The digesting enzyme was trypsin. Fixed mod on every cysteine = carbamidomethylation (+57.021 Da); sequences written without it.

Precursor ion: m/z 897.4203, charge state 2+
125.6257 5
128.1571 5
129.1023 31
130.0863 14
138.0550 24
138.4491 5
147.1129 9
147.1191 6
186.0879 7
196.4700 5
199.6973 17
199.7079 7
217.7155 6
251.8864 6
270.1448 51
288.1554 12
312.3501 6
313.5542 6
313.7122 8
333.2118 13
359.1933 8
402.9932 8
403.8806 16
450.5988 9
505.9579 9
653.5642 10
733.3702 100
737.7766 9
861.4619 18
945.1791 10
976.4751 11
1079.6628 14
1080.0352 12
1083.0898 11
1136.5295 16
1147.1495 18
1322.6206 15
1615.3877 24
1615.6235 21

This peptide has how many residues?
Residue count: 17.

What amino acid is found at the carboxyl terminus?
K (lysine).

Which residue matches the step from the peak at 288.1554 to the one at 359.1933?
The distance between the peaks is 71.0379, which fits the residue mass of alanine (A), 71.0371.

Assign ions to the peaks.
147.1129 -> y1; 333.2118 -> y3; 733.3702 -> y7; 861.4619 -> y8; 976.4751 -> y9; 1136.5295 -> y10; 288.1554 -> b3; 359.1933 -> b4; 129.1023 -> y1-H2O; 130.0863 -> y1-NH3; 270.1448 -> b3-H2O; 186.0879 -> int AN

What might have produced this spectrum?
SSLANANCDKPSSESVK (almost certain, 99%)

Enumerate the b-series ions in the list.
b3 and b4.

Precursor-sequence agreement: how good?
Calculation gives m/z 897.4203, hence an error of -0.1 ppm.

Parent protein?
Pentatricopeptide repeat-containing protein (A0A3Q0KQE9), residues 721 to 737; the same sequence is also encoded elsewhere (other genes: 1).